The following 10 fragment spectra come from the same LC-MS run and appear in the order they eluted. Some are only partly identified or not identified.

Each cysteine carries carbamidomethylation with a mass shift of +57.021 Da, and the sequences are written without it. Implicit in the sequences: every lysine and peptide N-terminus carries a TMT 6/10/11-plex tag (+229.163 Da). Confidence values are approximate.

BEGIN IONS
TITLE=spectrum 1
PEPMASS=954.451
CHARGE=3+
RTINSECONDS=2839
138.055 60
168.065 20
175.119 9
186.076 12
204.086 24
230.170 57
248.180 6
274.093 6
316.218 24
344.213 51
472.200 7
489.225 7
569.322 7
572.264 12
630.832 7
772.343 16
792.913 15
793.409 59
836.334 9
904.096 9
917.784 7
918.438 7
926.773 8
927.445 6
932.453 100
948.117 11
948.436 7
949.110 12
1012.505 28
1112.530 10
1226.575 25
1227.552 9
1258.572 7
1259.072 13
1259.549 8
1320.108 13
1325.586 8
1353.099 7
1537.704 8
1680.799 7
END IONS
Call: NPGASTTTSGRPNPGGVQDAEM[+15.9949]GPCR isolated at M+2 (confidence 0.60); else anything else (confidence 0.40)
Fragment annotation: 175.119 y1, 230.170 cleaved tag, 316.218 a1, 344.213 b1, 472.200 y4-NH3, 489.225 y4, 569.322 b4, 572.264 y5-CH4SO, 772.343 y7-CH4SO, 836.334 y7, 932.453 prec-CH4SO(3+), 948.117 prec-NH3(3+), 1012.505 b19(2+), 1112.530 b21(2+), 1226.575 y25-CH4SO(2+), 1258.572 y25(2+), 1259.072 y25(2+) isotope, 1325.586 y13-CH4SO

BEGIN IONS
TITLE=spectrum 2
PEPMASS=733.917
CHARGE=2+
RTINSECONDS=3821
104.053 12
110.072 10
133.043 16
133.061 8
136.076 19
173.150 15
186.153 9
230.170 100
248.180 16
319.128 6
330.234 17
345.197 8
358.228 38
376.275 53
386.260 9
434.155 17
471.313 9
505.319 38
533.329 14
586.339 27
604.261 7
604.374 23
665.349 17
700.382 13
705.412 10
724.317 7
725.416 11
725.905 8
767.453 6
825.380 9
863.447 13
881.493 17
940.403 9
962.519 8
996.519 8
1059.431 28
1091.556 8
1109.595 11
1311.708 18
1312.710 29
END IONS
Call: QIN[+0.9840]NYVEK (confidence 0.99)
Fragment annotation: 136.076 immonium Y, 230.170 cleaved tag, 330.234 a1, 358.228 b1, 376.275 y1, 471.313 b2, 505.319 y2, 586.339 b3, 700.382 b4, 767.453 y4, 863.447 b5, 881.493 y5, 962.519 b6, 996.519 y6, 1091.556 b7, 1109.595 y7

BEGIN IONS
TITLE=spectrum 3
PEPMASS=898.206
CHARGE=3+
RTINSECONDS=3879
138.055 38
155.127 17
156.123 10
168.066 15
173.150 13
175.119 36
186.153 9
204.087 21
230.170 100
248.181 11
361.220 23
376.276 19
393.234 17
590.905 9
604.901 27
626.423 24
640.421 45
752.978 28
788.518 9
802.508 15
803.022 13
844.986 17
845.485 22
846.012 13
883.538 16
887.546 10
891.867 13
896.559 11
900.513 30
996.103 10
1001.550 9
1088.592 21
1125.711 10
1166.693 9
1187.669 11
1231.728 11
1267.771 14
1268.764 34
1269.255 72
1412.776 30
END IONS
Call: YTKKAPQVSTPTLVEVSR isolated at M+1 (confidence 0.99)
Taxon: Canis lupus
Fragment annotation: 175.119 y1, 230.170 cleaved tag, 361.220 y3, 393.234 b1, 604.901 b4(2+), 640.421 b5(2+), 752.978 b7(2+), 802.508 b8(2+), 887.546 b10-H2O(2+), 891.867 prec-H2O(3+), 896.559 b10(2+), 900.513 y8, 1001.550 y9, 1088.592 y10, 1187.669 y11, 1412.776 y13

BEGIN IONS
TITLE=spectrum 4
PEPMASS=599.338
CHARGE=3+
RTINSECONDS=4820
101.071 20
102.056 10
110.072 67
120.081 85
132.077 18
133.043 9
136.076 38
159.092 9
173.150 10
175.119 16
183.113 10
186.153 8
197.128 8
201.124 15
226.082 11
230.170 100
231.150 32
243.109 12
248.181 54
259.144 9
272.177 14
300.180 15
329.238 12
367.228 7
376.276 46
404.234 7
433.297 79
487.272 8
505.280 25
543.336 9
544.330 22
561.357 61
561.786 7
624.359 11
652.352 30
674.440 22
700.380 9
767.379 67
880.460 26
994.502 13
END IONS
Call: SSTFN[+0.9840]LNQLQGK (confidence 0.99)
Fragment annotation: 101.071 immonium Q, 120.081 immonium F, 230.170 cleaved tag, 243.109 int. NQ, 376.276 y1, 404.234 b2, 433.297 y2, 487.272 b3-H2O, 505.280 b3, 544.330 y3-NH3, 561.357 y3, 624.359 a4, 652.352 b4, 674.440 y4, 767.379 b5, 880.460 b6, 994.502 b7

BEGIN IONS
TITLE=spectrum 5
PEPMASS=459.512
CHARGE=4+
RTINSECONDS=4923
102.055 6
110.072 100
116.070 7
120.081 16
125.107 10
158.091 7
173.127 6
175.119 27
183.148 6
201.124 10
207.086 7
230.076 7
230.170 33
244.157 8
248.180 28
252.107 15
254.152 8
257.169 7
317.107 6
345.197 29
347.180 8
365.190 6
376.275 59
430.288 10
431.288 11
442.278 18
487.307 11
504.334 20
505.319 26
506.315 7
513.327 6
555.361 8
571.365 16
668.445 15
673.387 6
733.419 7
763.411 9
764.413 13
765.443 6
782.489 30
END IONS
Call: DILTSNDIDIEK isolated at M+1 (confidence 0.90)
Fragment annotation: 102.055 immonium E, 230.170 cleaved tag, 244.157 y2-H2O(2+), 317.107 int. SND, 345.197 b1, 376.275 y1, 430.288 a2, 487.307 y2-H2O, 505.319 y2, 571.365 b3

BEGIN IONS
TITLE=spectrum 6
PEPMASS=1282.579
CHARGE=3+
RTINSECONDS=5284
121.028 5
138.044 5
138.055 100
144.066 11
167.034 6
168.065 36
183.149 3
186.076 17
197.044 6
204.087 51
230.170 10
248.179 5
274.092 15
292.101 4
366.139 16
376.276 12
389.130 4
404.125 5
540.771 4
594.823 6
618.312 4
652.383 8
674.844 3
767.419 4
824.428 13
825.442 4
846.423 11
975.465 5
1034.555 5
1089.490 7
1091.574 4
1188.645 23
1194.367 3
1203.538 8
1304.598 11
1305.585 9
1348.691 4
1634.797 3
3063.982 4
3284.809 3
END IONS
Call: VCELDENNTPM[+15.9949]CVCQDPTSCPGPIGDFEK isolated at M+2 (confidence 0.80); else VCELDENNTP[+15.9949]MCVCQDPTSCPGPIGDFEK isolated at M+2 (confidence 0.10); else VCELDENNTPMCVCQDP[+15.9949]TSCPGPIGDFEK isolated at M+2 (confidence 0.10)
The doubt is over which residue is modified.
Taxon: Canis lupus
Fragment annotation (best match): 230.170 cleaved tag, 376.276 y1, 404.125 int. CQD, 594.823 y9(2+), 618.312 b3, 652.383 y3, 674.844 y10(2+), 767.419 y4, 824.428 y5, 846.423 b5, 975.465 b6, 1034.555 y7, 1089.490 b7, 1091.574 y8, 1188.645 y9, 1203.538 b8, 1304.598 b9, 1348.691 y10

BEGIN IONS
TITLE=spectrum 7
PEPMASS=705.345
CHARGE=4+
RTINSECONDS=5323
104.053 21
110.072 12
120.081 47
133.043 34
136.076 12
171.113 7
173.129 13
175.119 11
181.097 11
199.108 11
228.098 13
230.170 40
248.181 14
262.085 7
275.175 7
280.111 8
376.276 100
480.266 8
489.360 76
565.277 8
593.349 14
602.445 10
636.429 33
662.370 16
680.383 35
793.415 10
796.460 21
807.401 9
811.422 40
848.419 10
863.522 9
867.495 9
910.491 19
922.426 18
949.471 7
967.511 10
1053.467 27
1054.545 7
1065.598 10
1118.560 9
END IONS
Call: SYLSMVGSCCTSSSP[+15.9949]TACFLK isolated at M+1 (confidence 0.90)
Taxon: Canis lupus
Fragment annotation: 104.053 immonium M, 120.081 immonium F, 133.043 immonium C(cam), 136.076 immonium Y, 230.170 cleaved tag, 262.085 int. CT, 376.276 y1, 480.266 b2, 489.360 y2, 593.349 b3, 636.429 y3, 662.370 b4-H2O, 680.383 b4, 793.415 b5-H2O, 796.460 y4, 811.422 b5, 867.495 y5, 910.491 b6, 967.511 b7, 1054.545 b8

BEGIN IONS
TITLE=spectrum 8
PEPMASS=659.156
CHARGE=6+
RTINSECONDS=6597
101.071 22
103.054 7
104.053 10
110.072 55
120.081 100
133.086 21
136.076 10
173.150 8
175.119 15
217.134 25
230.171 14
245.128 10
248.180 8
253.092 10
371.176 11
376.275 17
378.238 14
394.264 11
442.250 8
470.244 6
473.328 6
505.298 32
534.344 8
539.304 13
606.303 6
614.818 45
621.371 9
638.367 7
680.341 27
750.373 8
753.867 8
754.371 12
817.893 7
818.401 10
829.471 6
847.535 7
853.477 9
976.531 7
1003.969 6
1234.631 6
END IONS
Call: FQPLNFHDMFQPFFDM[+15.9949]IHQAQQAMDVNLHR isolated at M+2 (confidence 0.50); else FQPLNFHDMFQPFFDMIHQAQQAM[+15.9949]DVNLHR isolated at M+2 (confidence 0.35); else FQPLNFHDMFQP[+15.9949]FFDMIHQAQQAMDVNLHR isolated at M+2 (confidence 0.05); else anything else (confidence 0.10)
The doubt is over which residue is modified.
Taxon: Canis lupus
Fragment annotation (best match): 101.071 immonium Q, 104.053 immonium M, 110.072 immonium H, 120.081 immonium F, 175.119 y1, 217.134 int. PF-CO, 230.171 cleaved tag, 245.128 int. PF, 253.092 int. HD, 505.298 b2, 539.304 y4, 606.303 y10(2+), 614.818 b8(2+), 638.367 y5, 680.341 b9(2+), 753.867 b10(2+), 754.371 b10(2+) isotope, 817.893 b11(2+), 818.401 b11(2+) isotope, 829.471 b5, 976.531 b6

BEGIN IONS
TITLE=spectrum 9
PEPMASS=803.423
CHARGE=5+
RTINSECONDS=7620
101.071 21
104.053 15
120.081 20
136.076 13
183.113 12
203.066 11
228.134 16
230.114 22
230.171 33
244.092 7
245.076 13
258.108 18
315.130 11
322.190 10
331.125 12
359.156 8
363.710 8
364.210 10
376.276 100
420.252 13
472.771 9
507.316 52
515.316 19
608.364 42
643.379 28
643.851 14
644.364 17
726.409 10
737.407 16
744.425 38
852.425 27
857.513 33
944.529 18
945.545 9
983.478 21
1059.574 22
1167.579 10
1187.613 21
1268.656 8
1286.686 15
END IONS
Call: WVQTLSDQVQEGVLNTQVTQELTALM[+15.9949]DETMK isolated at M+3 (confidence 0.80); else WVQTLSDQVQEGVLN[+0.9840]TQVTQELTALM[+15.9949]DETMK isolated at M+2 (confidence 0.05); else anything else (confidence 0.15)
The 1 Da shift has two readings: isotope or deamidation.
Fragment annotation (best match): 101.071 immonium Q, 104.053 immonium M, 203.066 int. SD, 228.134 int. VQ, 230.114 int. QT, 230.171 cleaved tag, 244.092 int. DQ, 245.076 int. DE, 258.108 int. QE, 315.130 int. QEG, 331.125 int. SDQ, 359.156 int. TQE, 376.276 y1, 507.316 y2, 515.316 b2, 608.364 y3, 643.379 b3, 726.409 b4-H2O, 737.407 y4, 744.425 b4, 852.425 y5, 857.513 b5, 944.529 b6, 983.478 y15-NH3(2+), 1059.574 b7, 1187.613 b8, 1286.686 b9

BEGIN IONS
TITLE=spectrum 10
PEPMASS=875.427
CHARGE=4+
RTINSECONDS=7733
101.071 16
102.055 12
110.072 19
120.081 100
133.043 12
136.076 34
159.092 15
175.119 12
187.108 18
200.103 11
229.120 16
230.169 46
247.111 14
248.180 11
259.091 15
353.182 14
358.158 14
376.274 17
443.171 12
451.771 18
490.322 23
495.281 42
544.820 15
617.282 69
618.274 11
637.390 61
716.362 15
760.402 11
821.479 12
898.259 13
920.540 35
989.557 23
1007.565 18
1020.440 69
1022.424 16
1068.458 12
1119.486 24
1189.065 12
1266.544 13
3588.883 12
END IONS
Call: IFFPSVSVEEATAEM[+15.9949]AQFFVGSCVPCANR isolated at M+3 (confidence 0.90)
Fragment annotation: 101.071 immonium Q, 102.055 immonium E, 120.081 immonium F, 133.043 immonium C(cam), 175.119 y1, 187.108 int. SV, 200.103 int. AQ, 229.120 int. VE, 230.169 cleaved tag, 259.091 int. EE, 443.171 int. PCAN, 490.322 b2, 617.282 y5, 637.390 b3, 716.362 y6, 821.479 b5, 920.540 b6, 989.557 b7-H2O, 1007.565 b7, 1020.440 y9, 1022.424 y18-NH3(2+), 1119.486 y10

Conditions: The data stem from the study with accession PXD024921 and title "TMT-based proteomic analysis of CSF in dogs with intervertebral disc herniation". Source organism: Canis lupus familiaris. Protein digestion was performed with trypsin. The data come from Q Exactive Plus.